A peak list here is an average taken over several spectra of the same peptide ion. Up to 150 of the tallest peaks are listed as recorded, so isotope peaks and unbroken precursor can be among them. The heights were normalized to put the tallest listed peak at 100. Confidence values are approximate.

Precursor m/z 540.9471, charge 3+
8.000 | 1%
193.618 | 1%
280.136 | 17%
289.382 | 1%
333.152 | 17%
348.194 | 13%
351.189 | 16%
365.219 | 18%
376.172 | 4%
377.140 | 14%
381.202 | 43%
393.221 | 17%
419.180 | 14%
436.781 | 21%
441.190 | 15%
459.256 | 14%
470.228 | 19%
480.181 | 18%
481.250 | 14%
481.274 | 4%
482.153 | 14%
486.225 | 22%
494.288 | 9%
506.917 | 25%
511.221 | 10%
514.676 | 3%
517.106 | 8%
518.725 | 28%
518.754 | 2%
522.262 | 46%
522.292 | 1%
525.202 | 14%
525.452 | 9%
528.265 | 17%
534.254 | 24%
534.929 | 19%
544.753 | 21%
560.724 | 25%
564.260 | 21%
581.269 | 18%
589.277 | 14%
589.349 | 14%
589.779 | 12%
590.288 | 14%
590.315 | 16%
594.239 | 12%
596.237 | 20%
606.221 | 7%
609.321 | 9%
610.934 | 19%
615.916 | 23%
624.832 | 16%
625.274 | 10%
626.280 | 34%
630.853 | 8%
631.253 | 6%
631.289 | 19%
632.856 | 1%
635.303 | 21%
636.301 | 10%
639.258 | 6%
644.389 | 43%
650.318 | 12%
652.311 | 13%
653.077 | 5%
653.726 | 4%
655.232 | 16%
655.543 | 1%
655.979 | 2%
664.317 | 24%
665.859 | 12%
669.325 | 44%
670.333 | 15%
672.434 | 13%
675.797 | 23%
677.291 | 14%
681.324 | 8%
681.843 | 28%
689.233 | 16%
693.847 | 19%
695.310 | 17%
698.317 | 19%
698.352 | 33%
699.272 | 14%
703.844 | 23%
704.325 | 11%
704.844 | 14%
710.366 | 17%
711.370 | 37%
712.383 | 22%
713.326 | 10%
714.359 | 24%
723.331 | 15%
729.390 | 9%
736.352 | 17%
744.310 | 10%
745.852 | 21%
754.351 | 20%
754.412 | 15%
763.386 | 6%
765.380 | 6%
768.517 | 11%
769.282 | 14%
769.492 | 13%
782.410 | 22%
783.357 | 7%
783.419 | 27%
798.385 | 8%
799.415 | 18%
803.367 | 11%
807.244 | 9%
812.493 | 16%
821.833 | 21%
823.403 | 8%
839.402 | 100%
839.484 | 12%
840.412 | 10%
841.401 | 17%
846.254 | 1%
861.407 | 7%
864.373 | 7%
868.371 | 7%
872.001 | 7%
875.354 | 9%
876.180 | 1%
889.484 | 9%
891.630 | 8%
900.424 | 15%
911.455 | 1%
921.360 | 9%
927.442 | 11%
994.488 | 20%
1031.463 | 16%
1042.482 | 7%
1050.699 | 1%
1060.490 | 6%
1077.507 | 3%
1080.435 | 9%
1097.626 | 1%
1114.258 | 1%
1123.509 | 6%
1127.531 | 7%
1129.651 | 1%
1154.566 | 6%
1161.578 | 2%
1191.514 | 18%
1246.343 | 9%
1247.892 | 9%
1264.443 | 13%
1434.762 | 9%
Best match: AAHIEFLETDIYAK (99%)
PTMs: none
Calculated mass: 1619.8195 Da
Peak assignments:
- b3, 280.14
- a4, 365.22
- y3, 381.20
- b4, 393.22
- y4, 494.29
- b5, 522.26
- precursor-H2O+++, 534.93
- b10++, 564.26
- y5, 609.32
- b6, 669.33
- b6 13C, 670.33
- y6, 710.37
- a7, 754.41
- b7, 782.41
- y7, 839.40
- y7 13C, 840.41
- b8, 911.46
- b9-H2O, 994.49
- b10, 1127.53

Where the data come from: Sample: Zea mays. For these spectra the fragmentation method was CID.